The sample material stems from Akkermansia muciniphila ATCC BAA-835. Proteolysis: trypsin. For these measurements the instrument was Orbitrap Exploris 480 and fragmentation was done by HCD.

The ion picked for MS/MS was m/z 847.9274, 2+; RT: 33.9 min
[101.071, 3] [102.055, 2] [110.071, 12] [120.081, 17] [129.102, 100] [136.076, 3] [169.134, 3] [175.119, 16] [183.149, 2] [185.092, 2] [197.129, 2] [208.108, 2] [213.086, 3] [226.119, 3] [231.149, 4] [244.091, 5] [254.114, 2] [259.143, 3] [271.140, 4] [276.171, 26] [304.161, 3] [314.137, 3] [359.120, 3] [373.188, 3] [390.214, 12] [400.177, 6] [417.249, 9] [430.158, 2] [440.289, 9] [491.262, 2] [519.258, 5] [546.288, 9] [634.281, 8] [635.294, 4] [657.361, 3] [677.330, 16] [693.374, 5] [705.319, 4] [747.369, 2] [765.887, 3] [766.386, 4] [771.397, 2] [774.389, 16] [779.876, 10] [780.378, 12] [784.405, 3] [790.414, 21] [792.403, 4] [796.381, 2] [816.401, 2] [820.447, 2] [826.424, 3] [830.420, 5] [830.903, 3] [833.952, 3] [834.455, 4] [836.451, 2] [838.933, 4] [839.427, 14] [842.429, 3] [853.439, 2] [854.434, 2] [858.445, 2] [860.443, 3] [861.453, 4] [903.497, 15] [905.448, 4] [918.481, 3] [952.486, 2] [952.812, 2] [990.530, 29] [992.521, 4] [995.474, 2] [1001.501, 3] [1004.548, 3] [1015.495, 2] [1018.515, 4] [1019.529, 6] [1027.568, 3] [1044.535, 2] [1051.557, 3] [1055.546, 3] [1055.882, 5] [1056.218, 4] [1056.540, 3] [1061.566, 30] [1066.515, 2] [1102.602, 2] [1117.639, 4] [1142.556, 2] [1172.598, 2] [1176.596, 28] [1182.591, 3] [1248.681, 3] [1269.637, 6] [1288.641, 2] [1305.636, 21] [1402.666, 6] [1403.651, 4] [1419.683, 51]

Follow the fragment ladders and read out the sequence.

Precursor m/z = 847.9274, charge = 2+, neutral mass = 1693.840 Da.

Beginning at water plus a proton (19.018), read the y ions from the C-terminus:
y1 175.119: +156.101 = R
y2 304.161: +129.042 = E
y3 417.249: +113.088 = L/I
y4 546.288: +129.039 = E
y5 677.330: +131.042 = M
y6 790.414: +113.084 = L/I
y7 903.497: +113.083 = L/I
y8 990.530: +87.033 = S
y9 1061.566: +71.036 = A
y10 1176.596: +115.030 = D
y11 1305.636: +129.040 = E
y12 1419.683: +114.047 = N
Last y ion to MH+: 275.16 = a gap, perhaps F + K

b ladder, read from the N-terminal end, beginning with a proton (1.007):
b2 276.171: +275.164 = a gap, perhaps F + K
b3 390.214: +114.043 = N
b4 519.258: +129.044 = E
b5 634.281: +115.023 = D
b6 705.319: +71.038 = A
b 1018.515: +313.196 = a stretch that the mass alone does not identify

What the steps support is [gap 275.164]NEDASLLMELER; they leave the rest open. Leu and Ile weigh the same, so both are written L.

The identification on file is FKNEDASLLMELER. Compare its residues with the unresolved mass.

FK weighs 275.163, for the gap of 275.164.
Peptide mass: 1693.835 Da (calculated).

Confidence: 99%
Fragment annotation:
- 102.06: immonium E
- 120.08: immonium F
- 175.12: y1
- 244.09: internal NE
- 259.14: b2-NH3
- 276.17: b2
- 304.16: y2
- 359.12: internal NED
- 373.19: b3-NH3
- 390.21: b3
- 417.25: y3
- 430.16: internal NEDA
- 491.26: a4
- 519.26: b4
- 546.29: y4
- 634.28: b5
- 677.33: y5
- 705.32: b6
- 774.39: y13^2
- 790.41: y6
- 903.50: y7
- 990.53: y8
- 1001.50: b9-NH3
- 1018.52: b9
- 1044.54: y9-NH3
- 1061.57: y9
- 1176.60: y10
- 1305.64: y11
- 1419.68: y12